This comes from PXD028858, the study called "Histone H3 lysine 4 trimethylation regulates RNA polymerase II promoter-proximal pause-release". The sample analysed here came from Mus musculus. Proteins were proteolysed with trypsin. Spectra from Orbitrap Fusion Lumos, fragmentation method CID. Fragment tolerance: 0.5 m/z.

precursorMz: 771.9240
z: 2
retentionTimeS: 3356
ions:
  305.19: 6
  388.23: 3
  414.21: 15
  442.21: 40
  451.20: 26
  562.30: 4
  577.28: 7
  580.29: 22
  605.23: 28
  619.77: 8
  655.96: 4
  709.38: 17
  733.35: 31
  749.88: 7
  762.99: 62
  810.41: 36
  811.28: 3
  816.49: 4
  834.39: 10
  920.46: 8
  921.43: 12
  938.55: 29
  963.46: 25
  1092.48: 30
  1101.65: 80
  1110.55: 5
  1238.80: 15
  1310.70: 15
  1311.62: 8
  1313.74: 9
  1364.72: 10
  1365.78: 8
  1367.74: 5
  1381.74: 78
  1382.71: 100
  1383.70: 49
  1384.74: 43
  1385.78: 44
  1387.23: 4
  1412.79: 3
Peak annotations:
* 451.20 = y1 +K[TMTpro]
* 580.29 = y2 +E
* 709.38 = y3 +E
* 810.41 = y4 +T
* 938.55 = y5 +Q
* 1101.65 = y6 +Y
* 442.21 = b1 +[TMTpro]-H
* 605.23 = b2 +Y
* 733.35 = b3 +Q
* 834.39 = b4 +T
* 963.46 = b5 +E
* 1092.48 = b6 +E
* 562.30 = y2-H2O
* 920.46 = y5-H2O
* 921.43 = y5-NH3
* 816.49 = b4-H2O
* 414.21 = a1
* 577.28 = a2
* 762.99 = p-H2O 2+
* 811.28 = y4 isotope
Top candidate: [TMTpro]-HYQTEEK[TMTpro] (99%)
Mods: a TMTpro tag on the N-terminus and a TMTpro tag on K7
Precursor error: -0.0 ppm
Intensity explained: 53%
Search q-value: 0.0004
Source protein: General transcription factor IIF subunit 2 (Gtf2f2, Q8R0A0)
Residues: 241-247
Measured neutral mass: 1541.833 Da